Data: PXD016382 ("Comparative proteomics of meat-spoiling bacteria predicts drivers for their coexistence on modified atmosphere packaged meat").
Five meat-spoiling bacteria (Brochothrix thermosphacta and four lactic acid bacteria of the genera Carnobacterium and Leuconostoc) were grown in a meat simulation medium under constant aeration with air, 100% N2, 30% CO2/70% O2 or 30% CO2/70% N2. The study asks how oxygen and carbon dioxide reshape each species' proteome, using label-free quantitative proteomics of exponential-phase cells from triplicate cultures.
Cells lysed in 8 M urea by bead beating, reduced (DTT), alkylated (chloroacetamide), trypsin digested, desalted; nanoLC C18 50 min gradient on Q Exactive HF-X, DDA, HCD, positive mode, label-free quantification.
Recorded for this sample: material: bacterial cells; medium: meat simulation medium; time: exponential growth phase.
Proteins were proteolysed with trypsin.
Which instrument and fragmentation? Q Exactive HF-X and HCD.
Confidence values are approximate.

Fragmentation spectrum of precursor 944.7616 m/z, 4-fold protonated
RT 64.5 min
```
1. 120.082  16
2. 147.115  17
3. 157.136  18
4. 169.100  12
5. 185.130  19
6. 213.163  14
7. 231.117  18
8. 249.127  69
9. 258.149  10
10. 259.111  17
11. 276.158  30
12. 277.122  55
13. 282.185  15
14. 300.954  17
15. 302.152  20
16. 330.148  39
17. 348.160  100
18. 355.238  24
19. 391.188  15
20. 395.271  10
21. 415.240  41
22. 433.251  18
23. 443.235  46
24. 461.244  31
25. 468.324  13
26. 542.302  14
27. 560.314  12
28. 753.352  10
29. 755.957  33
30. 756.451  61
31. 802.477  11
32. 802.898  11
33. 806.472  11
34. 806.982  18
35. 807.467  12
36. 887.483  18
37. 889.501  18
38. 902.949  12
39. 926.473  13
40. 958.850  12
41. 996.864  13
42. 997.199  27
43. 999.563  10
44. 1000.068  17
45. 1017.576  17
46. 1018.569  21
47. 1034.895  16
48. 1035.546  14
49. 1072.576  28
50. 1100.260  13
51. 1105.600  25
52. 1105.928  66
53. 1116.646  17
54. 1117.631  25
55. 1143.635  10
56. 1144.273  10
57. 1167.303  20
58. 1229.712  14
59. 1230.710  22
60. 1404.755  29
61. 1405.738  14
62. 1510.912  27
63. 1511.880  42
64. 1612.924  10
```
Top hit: EFAIVNLDTLNRFEDGTEVTPALLVESGIIKN[Deamidated]EK (0.99)
Error: +16.0 ppm | Matched intensity: 68% | Cleavages seen: 19 of 33 | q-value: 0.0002 | Protein match: Large ribosomal subunit protein uL15 (rplO, A0AAW9K873) | Position in protein: 73-106 | Measured neutral mass: 3775.017 Da
Interpreted peaks:
  120.08 F immonium
  147.12 y1
  157.14 int. AI-28
  169.10 int. PA
  185.13 int. AI
  213.16 int. IV
  249.13 a2
  258.15 y2-18
  259.11 b2-18
  276.16 y2
  277.12 b2
  282.19 int. PAL
  330.15 b3-18
  348.16 b3
  391.19 y3
  395.27 int. PALL
  433.25 a4
  443.24 b4-18
  461.24 b4
  542.30 b5-18
  560.31 b5
  756.45 y14^2
  802.48 y7
  806.98 y15^2
  887.48 y24^3
  889.50 y8
  958.85 y26^3
  997.20 y27^3
  1000.07 y19^2
  1018.57 y9
  1034.90 y28^3
  1105.93 y30^3
  1117.63 y10
  1143.64 y31^3
  1167.30 y32^3
  1230.71 y11
  1511.88 y14
  1612.92 y15